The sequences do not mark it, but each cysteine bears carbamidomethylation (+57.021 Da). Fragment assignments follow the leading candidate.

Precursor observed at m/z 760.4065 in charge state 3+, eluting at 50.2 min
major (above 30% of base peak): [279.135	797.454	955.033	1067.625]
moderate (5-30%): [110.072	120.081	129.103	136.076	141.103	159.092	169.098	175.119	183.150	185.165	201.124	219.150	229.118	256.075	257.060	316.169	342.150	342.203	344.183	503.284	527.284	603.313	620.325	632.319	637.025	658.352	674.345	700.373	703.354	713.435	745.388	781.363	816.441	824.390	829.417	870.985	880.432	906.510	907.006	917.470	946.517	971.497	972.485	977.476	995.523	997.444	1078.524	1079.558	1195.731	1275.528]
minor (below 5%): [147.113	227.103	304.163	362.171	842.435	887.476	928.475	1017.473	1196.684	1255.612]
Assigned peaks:
| m/z | ion |
|---|---|
| 955.033 | y18++ |
| 797.454 | y15++ |
| 1067.625 | y10 |
| 637.025 | y18+++ |
| 713.435 | y7 |
| 175.119 | y1 |
| 316.169 | internal-PAF |
| 870.985 | y16++ |
| 120.081 | F immonium |
| 907.006 | y17++ isotope |
| 1195.731 | y11 |
| 503.284 | y5 |
| 946.517 | y18-NH3++ |
| 527.284 | internal-PDSVK |
| 906.510 | y17++ |
Match: CPIPAFPDSVKPEKPLAASVR
How sure: probable
Other candidates: none found
Calculated mass: 2278.2144 Da; Precursor error: -7.3 ppm; Taxon: Homo sapiens; Precursor neutral mass: 2278.198 Da

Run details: Organism of origin: Homo sapiens. The digesting enzyme was trypsin. Ion dissociation was performed by HCD.